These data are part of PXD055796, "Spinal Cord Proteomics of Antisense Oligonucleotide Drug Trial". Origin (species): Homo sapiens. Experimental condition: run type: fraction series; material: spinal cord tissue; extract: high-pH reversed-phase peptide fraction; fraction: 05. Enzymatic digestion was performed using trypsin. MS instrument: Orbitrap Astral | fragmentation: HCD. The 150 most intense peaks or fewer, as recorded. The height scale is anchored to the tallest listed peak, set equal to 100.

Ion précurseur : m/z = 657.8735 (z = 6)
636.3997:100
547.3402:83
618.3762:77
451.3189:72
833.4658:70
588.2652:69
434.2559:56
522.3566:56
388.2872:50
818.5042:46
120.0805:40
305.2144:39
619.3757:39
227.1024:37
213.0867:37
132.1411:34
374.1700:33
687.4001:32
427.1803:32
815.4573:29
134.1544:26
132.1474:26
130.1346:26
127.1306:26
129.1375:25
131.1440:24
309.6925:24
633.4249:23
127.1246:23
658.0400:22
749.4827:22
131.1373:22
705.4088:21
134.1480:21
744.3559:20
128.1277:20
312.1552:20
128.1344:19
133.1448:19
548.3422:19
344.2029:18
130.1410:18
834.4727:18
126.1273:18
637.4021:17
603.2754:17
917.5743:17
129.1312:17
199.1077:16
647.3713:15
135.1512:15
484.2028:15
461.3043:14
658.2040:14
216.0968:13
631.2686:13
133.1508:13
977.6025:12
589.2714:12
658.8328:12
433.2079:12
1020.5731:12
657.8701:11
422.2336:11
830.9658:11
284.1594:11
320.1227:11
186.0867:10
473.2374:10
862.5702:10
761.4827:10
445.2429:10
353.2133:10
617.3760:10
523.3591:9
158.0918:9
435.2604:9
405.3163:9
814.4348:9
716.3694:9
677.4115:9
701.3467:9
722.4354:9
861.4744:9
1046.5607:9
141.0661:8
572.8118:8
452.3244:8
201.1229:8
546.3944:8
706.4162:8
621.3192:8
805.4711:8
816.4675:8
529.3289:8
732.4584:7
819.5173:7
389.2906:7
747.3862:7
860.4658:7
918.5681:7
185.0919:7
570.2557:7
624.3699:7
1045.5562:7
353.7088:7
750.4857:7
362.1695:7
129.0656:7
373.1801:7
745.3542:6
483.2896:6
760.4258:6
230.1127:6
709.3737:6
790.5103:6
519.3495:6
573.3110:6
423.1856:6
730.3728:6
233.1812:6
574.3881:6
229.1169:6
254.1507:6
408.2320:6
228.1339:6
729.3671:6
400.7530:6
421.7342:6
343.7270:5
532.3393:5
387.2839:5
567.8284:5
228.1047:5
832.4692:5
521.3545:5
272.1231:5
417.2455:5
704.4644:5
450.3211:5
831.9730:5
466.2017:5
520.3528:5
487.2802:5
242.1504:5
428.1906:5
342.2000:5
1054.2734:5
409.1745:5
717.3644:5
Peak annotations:
* 120.0805 = imm(F)
* 126.1273 = tag reporter
* 127.1246 = tag reporter
* 127.1306 = tag reporter
* 128.1277 = tag reporter
* 128.1344 = tag reporter
* 129.0656 = internal GA
* 129.1312 = tag reporter
* 129.1375 = tag reporter
* 130.1346 = tag reporter
* 130.1410 = tag reporter
* 131.1373 = tag reporter
* 131.1440 = tag reporter
* 132.1411 = tag reporter
* 132.1474 = tag reporter
* 133.1448 = tag reporter
* 133.1508 = tag reporter
* 134.1480 = tag reporter
* 134.1544 = tag reporter
* 135.1512 = tag reporter
* 158.0918 = internal NA-CO
* 185.0919 = internal PD-CO
* 186.0867 = internal NA
* 199.1077 = internal PE-CO
* 201.1229 = internal SL
* 213.0867 = internal PD
* 216.0968 = internal SQ
* 227.1024 = internal PE
* 228.1047 = internal PE 13C
* 228.1339 = internal IN
* 229.1169 = internal DI
* 272.1231 = internal VDG
* 305.2144 = cleaved tag
* 312.1552 = internal PDV
* 320.1227 = internal DGF
* 342.2000 = internal DII
* 362.1695 = internal FVD
* 374.1700 = internal PEF
* 417.2455 = internal GFLV
* 427.1803 = internal PDVD
* 433.2079 = internal DGFL
* 434.2559 = b1
* 435.2604 = b1 13C
* 451.3189 = y1
* 452.3244 = y1 13C
* 473.2374 = internal PEFV
* 484.2028 = internal PDVDG
* 519.3495 = a2
* 522.3566 = y2
* 523.3591 = y2 13C
* 529.3289 = b2-H2O
* 546.3944 = internal LK[TMTpro]
* 547.3402 = b2
* 548.3422 = b2 13C
* 588.2652 = internal PEFVD
* 589.2714 = internal PEFVD 13C
* 618.3762 = b3
* 619.3757 = b3 13C
* 631.2686 = internal PDVDGF
* 633.4249 = internal SLK[TMTpro]
* 636.3997 = y3
* 637.4021 = y3 13C
* 657.8701 = precursor⁶⁺
* 658.0400 = precursor⁶⁺ 13C
* 658.2040 = precursor⁶⁺ 13C2
* 677.4115 = a4
* 687.4001 = b4-H2O
* 701.3467 = internal PEFVDI
* 704.4644 = internal ASLK[TMTpro]
* 705.4088 = b4
* 706.4162 = b4 13C
* 732.4584 = y4-NH3
* 749.4827 = y4
* 750.4857 = y4 13C
* 805.4711 = a5
* 815.4573 = b5-H2O
* 816.4675 = b5-H2O 13C
* 833.4658 = b5
* 834.4727 = b5 13C
* 862.5702 = y5
* 977.6025 = y6
* 1045.5562 = b7
* 1046.5607 = b7 13C
Best hit: [TMTpro]-ELASQPDVDGFLVGGASLK[TMTpro]PEFVDIINAK[TMTpro]
Estimated confidence: 0.90
Could also be: none in contention
Mods: a TMTpro tag on the N-terminus, a TMTpro tag on K19 and a TMTpro tag on K29
Formula: C161[13C]21H292N36[15N]6O53
Monoisotopic mass: 3941.1972 Da
Precursor mass error: +0.0 ppm
Intensity explained: 74%
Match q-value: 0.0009
Precursor neutral mass: 3941.197 Da
Order not fixed by the main ion series: P6-D7, V8-V23